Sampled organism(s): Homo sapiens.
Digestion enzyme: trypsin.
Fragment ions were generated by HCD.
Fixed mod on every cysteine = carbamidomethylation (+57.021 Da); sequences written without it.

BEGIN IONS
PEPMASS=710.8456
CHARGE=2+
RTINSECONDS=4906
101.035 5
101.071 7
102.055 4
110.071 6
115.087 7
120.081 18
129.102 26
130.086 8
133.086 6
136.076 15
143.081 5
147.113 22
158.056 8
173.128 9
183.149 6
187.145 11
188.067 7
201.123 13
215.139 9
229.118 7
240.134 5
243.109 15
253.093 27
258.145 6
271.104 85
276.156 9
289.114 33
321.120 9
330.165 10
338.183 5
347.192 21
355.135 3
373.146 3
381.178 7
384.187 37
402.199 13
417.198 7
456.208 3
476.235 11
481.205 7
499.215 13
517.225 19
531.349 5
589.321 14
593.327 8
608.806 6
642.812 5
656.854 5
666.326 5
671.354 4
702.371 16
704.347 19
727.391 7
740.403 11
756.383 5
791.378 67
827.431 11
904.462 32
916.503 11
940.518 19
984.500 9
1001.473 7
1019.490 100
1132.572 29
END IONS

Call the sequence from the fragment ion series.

At charge 2+, a precursor m/z of 710.8456 gives a neutral mass of 1419.677 Da.

Stepping through the y ions from the C-terminus, beginning from water plus a proton (19.018):
y1 147.113: +128.095 = K
y2 276.156: +129.043 = E
y3 347.192: +71.036 = A
y4 476.235: +129.043 = E
y5 589.321: +113.086 = L/I
y6 704.347: +115.026 = D
y7 791.378: +87.031 = S
y8 904.462: +113.084 = L/I
y9 1019.490: +115.028 = D
y10 1132.572: +113.082 = L/I
What remains between the final y ion and the whole peptide (MH+)? 288.11 = possibly C(+57.02) + K

b ladder as read from the N-terminus, with a proton (1.007) as the base:
b1 101.035: +100.028 = G with the terminal +43.01
b2 188.067: +87.032 = S
b3 289.114: +101.047 = T
b4 402.199: +113.085 = L/I
b5 517.225: +115.026 = D

So the match is (carb)-GSTLDLSDLEAEK, and its mass works out to 1419.673 Da. The masses do not tell L from I, so that choice is not read from the ladders.

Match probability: 0.99
Explained peaks: 101.035 b1; 102.055 Imm-E; 129.102 y1-H2O; 130.086 y1-NH3; 147.113 y1; 173.128 int(LS-CO); 187.145 int(TL-CO); 188.067 b2; 201.123 int(LS); 215.139 int(TL); 229.118 int(LD); 258.145 y2-H2O; 271.104 b3-H2O; 276.156 y2; 289.114 b3; 330.165 y3-NH3; 347.192 y3; 384.187 b4-H2O; 402.199 b4; 417.198 int(STLD); 476.235 y4; 499.215 b5-H2O; 517.225 b5; 589.321 y5; 608.806 y11-NH3++; 704.347 y6; 791.378 y7; 904.462 y8; 1001.473 y9-H2O; 1019.490 y9; 1132.572 y10